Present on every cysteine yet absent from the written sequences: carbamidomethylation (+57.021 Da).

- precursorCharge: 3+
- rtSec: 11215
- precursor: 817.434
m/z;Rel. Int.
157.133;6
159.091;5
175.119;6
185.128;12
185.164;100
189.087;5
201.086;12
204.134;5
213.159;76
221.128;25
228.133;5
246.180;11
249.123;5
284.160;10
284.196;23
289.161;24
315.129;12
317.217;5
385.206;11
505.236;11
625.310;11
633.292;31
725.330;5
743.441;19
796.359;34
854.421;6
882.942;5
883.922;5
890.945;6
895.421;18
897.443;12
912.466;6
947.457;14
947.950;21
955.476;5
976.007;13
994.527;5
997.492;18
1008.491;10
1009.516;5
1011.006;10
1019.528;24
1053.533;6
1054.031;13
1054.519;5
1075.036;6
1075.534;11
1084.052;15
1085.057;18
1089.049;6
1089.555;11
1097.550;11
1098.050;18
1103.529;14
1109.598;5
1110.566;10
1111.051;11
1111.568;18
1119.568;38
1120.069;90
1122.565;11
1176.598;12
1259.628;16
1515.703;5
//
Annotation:
| m/z | ion |
|---|---|
| 185.164 | a2 |
| 1120.069 | y22++ 13C |
| 213.159 | b2 |
| 1119.568 | y22++ |
| 1019.528 | y20++ |
| 284.196 | b3 |
| 743.441 | y7 |
| 1084.052 | y21++ |
| 976.007 | y19++ |
| 1075.534 | y21-NH3++ |
| 246.180 | y2 |
| 1111.051 | y22-NH3++ |
| 1075.036 | y21-H2O++ |
Best candidate: VLAESGLNIIAATSLTDAAQQVVK, carrying a potassium ion in place of a proton (+37.956 Da) at an undetermined site - about even
Observed mass: 2449.280 Da

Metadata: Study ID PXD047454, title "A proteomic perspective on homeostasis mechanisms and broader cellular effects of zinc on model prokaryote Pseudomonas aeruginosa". The biological source of the sample is Pseudomonas aeruginosa PAO1. The proteins were cleaved with trypsin. Note that the instrument was Q Exactive.